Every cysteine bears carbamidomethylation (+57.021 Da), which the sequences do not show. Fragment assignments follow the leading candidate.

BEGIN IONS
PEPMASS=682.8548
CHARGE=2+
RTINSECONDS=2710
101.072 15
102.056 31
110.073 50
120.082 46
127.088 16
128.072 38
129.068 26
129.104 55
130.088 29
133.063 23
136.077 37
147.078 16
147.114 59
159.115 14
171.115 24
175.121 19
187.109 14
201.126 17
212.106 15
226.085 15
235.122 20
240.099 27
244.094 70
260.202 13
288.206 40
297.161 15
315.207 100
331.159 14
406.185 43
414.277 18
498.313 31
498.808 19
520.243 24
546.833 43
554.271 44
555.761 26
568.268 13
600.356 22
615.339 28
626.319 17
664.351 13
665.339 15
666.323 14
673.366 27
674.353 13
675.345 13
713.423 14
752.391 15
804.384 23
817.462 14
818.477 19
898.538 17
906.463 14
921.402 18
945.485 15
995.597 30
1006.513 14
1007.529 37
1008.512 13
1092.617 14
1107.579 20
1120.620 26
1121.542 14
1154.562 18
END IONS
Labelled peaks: 101.072: Imm-Q, 102.056: a1, 129.104: y1-H2O, 130.088: y1-NH3, 136.077: Imm-Y, 147.114: y1, 201.126: y2-NH3, 240.099: b2-H2O, 315.207: y3, 414.277: y4, 600.356: y5, 1107.579: y10
First choice: EQSGSYIWVPAK
Confidence in the match: confident
Modified residues: none
Calculated mass: 1363.6772 Da
Bond coverage: 5 of 11
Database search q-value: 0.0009
Protein's organism: Homo sapiens
Neutral mass: 1363.695 Da
Specificity: one end was not made by the enzyme

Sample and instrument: Species of origin: Homo sapiens. Sample details: strain: HK-2; material: cells; treatment: sodium oxalate. The protease used was trypsin. Measured on Q Exactive (HCD).